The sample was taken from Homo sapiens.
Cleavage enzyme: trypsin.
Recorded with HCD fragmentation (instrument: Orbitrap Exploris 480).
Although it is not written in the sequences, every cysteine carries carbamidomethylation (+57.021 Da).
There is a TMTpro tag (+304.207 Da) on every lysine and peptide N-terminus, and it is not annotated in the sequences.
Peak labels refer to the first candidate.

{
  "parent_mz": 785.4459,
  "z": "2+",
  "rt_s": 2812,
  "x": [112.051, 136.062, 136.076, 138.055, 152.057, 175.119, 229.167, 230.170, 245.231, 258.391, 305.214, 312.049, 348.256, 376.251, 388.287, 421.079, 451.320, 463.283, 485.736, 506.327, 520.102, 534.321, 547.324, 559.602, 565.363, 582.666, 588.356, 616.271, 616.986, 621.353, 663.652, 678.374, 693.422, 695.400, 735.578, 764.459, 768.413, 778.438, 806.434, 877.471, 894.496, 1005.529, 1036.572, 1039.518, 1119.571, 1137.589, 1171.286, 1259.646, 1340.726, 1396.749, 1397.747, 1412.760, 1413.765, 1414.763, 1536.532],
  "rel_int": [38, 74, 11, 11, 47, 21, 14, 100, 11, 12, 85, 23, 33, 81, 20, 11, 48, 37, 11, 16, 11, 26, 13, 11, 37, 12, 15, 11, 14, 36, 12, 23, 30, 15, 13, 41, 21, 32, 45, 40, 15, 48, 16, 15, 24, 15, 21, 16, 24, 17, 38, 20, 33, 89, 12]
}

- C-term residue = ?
  Residue: lysine (K).

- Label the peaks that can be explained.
  305.214 (whole tag); 376.251 (b1); 451.320 (y1); 1005.529 (b8); 806.434 (b6); 764.459 (y4); 877.471 (b7); 463.283 (b2); 565.363 (y2); 621.353 (b4); 348.256 (a1); 778.438 (a6); 693.422 (y3); 534.321 (b3); 1119.571 (b9); 678.374 (b5); 1036.572 (y7); 506.327 (a3)

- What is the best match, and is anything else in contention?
  ASASGQAQNK (confident, 99%)

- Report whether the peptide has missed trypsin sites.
  No site was missed.

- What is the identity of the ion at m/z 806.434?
  At m/z 806.434: b6, corresponding to the first 6 residues (ASASGQ), charge 1+.

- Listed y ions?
  y1, y2, y3, y4 and y7.